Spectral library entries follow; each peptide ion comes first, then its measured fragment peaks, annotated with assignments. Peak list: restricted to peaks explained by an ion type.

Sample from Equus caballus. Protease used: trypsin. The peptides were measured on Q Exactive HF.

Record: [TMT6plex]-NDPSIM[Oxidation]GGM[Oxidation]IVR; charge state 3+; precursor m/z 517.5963
112.087 | 4 R-NH3 immonium; 158.092 | 7 y_1-NH3+; 175.119 | 42 y_1+; 230.170 | 45 cleaved tag; 257.161 | 6 y_2-NH3+
274.187 | 9 y_2+; 344.213 | 15 b_1+; 387.271 | 8 y_3+; 459.240 | 100 b_2+; 527.330 | 8 y_5-CH4SO+
556.292 | 11 b_3+; 584.351 | 49 y_6-CH4SO+; 615.329 | 24 a_4+; 625.314 | 39 b_4-H2O+; 643.324 | 61 b_4+
648.349 | 15 y_6+; 728.413 | 11 a_5+; 731.386 | 24 y_7-CH4SO+; 756.408 | 9 b_5+; 795.384 | 5 y_7+
Estimated probability: 0.99

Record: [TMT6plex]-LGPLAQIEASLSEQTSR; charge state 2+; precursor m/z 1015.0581
175.119 | 11 y_1+; 230.170 | 100 cleaved tag; 315.259 | 24 a_1+; 343.254 | 29 b_1+; 400.276 | 17 b_2+
491.257 | 9 y_4+; 582.418 | 9 a_4+; 610.412 | 12 b_4+; 681.449 | 9 b_5+; 809.507 | 15 b_6+
922.591 | 5 b_7+; 978.485 | 11 y_9+; 1006.549 | 6 prec-NH3++; 1051.640 | 5 b_8+; 1107.524 | 8 y_10+
1220.614 | 8 y_11+; 1348.672 | 7 y_12+; 1419.707 | 7 y_13+; 1629.845 | 7 y_15+; 1686.864 | 15 y_16+
Estimated probability: 0.99

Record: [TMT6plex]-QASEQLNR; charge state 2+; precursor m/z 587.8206
158.092 | 7 y_1-NH3+; 175.119 | 25 y_1+; 230.170 | 100 cleaved tag; 272.135 | 6 y_2-NH3+; 330.234 | 6 a_1+
358.228 | 10 b_1+; 429.266 | 6 b_2+; 516.298 | 7 b_3+; 530.304 | 6 y_4+; 579.309 | 8 prec-NH3++
645.340 | 14 b_4+; 746.375 | 5 y_6+; 773.398 | 16 b_5+; 817.416 | 11 y_7+; 886.477 | 5 b_6+
Estimated probability: 0.99

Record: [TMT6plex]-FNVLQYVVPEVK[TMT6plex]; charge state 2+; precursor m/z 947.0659
120.081 | 4 F immonium; 136.076 | 7 Y immonium; 227.102 | 5 internal-PE; 230.170 | 70 cleaved tag; 242.149 | 5 internal-LQ
326.170 | 4 internal-VPE; 349.243 | 9 a_1+; 376.275 | 38 y_1+; 377.238 | 16 b_1+; 391.197 | 3 internal-QYV
463.287 | 6 a_2+; 475.343 | 21 y_2+; 491.281 | 37 b_2+; 562.354 | 24 a_3+; 590.349 | 37 b_3+
675.439 | 4 a_4+; 701.438 | 100 y_4+; 703.434 | 32 b_4+; 800.507 | 22 y_5+; 803.496 | 6 a_5+
831.491 | 36 b_5+; 899.575 | 9 y_6+; 938.557 | 4 prec-NH3++; 966.560 | 5 a_6+; 994.555 | 30 b_6+
1062.639 | 10 y_7+; 1093.624 | 27 b_7+; 1190.699 | 5 y_8+; 1192.692 | 19 b_8+; 1303.780 | 4 y_9+
Estimated probability: 0.99

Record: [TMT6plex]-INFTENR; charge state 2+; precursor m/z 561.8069
112.087 | 8 R-NH3 immonium; 120.081 | 14 F immonium; 158.092 | 10 y_1-NH3+; 175.119 | 36 y_1+; 230.170 | 100 cleaved tag
262.118 | 4 internal-NF; 272.135 | 17 y_2-NH3+; 289.161 | 32 y_2+; 315.259 | 17 a_1+; 343.254 | 24 b_1+
457.296 | 18 b_2+; 553.295 | 4 prec-NH3++; 576.370 | 9 a_3+; 604.364 | 17 b_3+; 666.319 | 4 y_5+
687.400 | 5 b_4-H2O+; 705.413 | 14 b_4+; 763.335 | 5 y_6-NH3+; 780.362 | 16 y_6+; 806.459 | 6 a_5+
834.455 | 12 b_5+
Estimated probability: 0.99

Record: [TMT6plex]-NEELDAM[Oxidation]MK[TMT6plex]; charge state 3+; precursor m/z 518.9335
229.118 | 13 internal-LD; 230.170 | 46 cleaved tag; 344.213 | 16 b_1+; 376.275 | 100 y_1+; 445.261 | 7 a_2+
473.255 | 42 b_2+; 507.316 | 94 y_2+; 574.302 | 16 a_3+; 590.353 | 24 y_3-CH4SO+; 602.298 | 95 b_3+
654.352 | 6 y_3+; 661.389 | 11 y_4-CH4SO+; 715.382 | 19 b_4+; 776.416 | 7 y_5-CH4SO+; 830.408 | 88 b_5+
901.444 | 22 b_6+
Estimated probability: 0.98